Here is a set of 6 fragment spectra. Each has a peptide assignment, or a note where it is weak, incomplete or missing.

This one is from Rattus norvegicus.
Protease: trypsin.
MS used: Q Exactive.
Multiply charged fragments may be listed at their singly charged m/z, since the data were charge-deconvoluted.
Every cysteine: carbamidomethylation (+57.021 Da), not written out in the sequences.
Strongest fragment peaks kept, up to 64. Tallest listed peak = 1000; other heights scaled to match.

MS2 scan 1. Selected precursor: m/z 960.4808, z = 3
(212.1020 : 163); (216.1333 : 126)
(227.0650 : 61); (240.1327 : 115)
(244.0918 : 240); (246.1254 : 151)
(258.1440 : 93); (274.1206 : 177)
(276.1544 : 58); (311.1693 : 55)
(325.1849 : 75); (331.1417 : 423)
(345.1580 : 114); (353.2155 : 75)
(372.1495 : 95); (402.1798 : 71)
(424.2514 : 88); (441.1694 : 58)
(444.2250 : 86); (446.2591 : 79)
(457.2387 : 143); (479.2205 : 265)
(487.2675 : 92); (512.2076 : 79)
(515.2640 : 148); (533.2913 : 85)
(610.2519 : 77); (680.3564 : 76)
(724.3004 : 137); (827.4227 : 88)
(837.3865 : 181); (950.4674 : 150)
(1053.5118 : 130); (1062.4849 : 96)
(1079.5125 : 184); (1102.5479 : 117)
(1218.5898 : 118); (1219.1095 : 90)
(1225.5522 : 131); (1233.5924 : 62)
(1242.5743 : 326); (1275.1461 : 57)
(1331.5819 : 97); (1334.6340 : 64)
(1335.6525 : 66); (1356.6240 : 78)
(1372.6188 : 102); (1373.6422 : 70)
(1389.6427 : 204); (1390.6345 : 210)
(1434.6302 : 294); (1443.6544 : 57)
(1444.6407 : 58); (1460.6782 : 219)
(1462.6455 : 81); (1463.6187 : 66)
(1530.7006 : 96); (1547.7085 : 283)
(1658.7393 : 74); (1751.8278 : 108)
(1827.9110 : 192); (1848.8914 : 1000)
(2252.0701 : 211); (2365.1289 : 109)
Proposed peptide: unidentified

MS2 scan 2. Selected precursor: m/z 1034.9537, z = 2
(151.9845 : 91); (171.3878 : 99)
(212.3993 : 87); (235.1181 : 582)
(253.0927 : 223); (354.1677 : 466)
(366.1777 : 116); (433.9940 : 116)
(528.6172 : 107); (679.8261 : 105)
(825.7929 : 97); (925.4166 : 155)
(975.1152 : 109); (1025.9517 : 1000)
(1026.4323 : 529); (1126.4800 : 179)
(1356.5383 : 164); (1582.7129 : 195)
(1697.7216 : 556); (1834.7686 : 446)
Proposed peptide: HPHDIIDDINSGAVECPAS + a sodium ion in place of a proton (+21.982 Da) (site open), probability 0.40; else something else, probability 0.60
Peaks accounted for: 1025.9517: parent-H2O^2+ | 235.1181: b2 | 1697.7216: y16 | 1026.4323: parent-NH3^2+ | 354.1677: b3-H2O | 1834.7686: y17 | 253.0927: internal HD | 1582.7129: y15 | 1126.4800: y11 | 1356.5383: y13 | 925.4166: b8-H2O | 366.1777: internal HDI

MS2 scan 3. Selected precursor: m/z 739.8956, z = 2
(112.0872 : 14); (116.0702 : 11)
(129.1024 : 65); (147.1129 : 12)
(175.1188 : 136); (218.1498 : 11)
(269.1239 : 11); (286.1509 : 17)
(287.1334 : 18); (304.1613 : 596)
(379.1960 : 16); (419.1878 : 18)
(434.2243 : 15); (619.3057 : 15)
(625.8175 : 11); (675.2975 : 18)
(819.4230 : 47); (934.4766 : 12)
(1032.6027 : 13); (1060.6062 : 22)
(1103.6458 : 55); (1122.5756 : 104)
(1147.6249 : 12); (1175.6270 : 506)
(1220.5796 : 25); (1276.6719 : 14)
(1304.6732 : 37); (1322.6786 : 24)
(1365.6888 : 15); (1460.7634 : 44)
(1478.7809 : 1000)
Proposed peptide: LKDVLLQVEDER and a sodium ion in place of a proton (+21.982 Da), position not fixed by the fragments, probability 0.90
Peaks accounted for: 1478.7809: parent | 304.1613: y2 | 1175.6270: b10 | 175.1188: y1 | 1304.6732: b11 | 1220.5796: y10-NH3 | 1060.6062: b9 | 287.1334: y2-NH3 | 419.1878: y3 | 286.1509: y2-H2O | 379.1960: b3 | 1365.6888: y11 | 619.3057: y10^2+ | 1276.6719: a11 | 112.0872: immonium R-NH3 | 1032.6027: a9 | 1147.6249: a10

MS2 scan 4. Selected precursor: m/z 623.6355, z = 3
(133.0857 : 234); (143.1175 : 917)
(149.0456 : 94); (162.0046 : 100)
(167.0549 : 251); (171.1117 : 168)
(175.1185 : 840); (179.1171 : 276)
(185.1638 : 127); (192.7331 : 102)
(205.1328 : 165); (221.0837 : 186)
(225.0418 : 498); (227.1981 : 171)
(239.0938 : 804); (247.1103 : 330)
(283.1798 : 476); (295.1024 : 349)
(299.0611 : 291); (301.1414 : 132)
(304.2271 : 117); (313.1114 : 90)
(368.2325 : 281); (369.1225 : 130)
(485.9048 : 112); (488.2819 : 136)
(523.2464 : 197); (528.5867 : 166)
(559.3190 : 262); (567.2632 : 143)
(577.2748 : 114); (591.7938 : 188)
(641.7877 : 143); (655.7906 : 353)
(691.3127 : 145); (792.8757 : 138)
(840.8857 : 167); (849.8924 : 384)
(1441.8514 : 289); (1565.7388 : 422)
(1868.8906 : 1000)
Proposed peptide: GIDQCIPLFVEAALER plus a calcium ion in place of two protons (+37.947 Da), site not determined, probability 0.40; else something else, probability 0.60
Peaks accounted for: 1868.8906: parent | 143.1175: a2 | 175.1185: y1 | 1565.7388: b14 | 849.8924: y14^2+ | 559.3190: y5 | 591.7938: y10^2+ | 171.1117: b2 | 840.8857: y14-H2O^2+ | 528.5867: y13^3+ | 488.2819: y4

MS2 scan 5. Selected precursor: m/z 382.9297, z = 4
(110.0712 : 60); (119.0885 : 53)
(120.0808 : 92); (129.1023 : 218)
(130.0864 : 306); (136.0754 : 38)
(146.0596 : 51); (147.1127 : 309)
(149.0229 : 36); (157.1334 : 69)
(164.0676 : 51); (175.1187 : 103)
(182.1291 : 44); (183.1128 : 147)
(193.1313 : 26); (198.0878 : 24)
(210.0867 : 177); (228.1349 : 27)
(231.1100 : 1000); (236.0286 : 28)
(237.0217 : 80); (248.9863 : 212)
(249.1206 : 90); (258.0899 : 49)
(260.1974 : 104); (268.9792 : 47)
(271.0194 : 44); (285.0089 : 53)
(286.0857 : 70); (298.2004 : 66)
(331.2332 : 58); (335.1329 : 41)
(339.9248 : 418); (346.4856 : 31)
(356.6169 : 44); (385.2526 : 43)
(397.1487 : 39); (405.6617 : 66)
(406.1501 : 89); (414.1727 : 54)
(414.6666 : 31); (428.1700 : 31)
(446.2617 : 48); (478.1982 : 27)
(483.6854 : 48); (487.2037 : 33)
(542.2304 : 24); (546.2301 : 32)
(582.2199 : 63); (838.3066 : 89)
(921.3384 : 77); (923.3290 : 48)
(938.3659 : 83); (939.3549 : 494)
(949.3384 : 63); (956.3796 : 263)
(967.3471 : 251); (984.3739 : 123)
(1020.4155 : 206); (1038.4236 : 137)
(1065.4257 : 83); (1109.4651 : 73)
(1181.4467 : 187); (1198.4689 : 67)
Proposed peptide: QVQSLTCEVDALK plus a calcium ion in place of two protons (+37.947 Da), site not determined, probability 0.90
Peaks accounted for: 147.1127: y1 | 130.0864: y1-NH3 | 956.3796: y8-NH3 | 967.3471: b8-NH3 | 129.1023: y1-H2O | 1181.4467: b10-NH3 | 984.3739: b8 | 260.1974: y2 | 1065.4257: b9-H2O | 1198.4689: b10 | 331.2332: y3 | 446.2617: y4 | 487.2037: y8^2+ | 428.1700: y7-NH3^2+ | 478.1982: y8-H2O^2+ | 228.1349: b2

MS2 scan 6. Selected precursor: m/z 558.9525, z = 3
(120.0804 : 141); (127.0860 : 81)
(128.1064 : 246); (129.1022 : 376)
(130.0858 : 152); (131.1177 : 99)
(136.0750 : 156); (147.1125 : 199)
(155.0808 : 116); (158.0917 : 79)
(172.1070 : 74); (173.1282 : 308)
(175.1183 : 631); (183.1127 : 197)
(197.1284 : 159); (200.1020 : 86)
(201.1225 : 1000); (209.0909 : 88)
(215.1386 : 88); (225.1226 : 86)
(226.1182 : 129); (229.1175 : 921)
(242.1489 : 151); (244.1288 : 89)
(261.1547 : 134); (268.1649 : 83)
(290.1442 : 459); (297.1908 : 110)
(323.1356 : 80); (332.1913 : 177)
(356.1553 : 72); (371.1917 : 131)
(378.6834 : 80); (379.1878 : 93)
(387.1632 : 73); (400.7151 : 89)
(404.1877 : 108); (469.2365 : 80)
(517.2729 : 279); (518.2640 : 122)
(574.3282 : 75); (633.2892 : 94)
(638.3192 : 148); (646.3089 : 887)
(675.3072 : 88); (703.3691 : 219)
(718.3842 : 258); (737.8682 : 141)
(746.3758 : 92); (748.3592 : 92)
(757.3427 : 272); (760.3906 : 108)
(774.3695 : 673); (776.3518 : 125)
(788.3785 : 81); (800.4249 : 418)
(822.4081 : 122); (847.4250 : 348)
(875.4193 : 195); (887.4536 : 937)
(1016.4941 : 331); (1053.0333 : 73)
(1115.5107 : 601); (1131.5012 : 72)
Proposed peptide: none found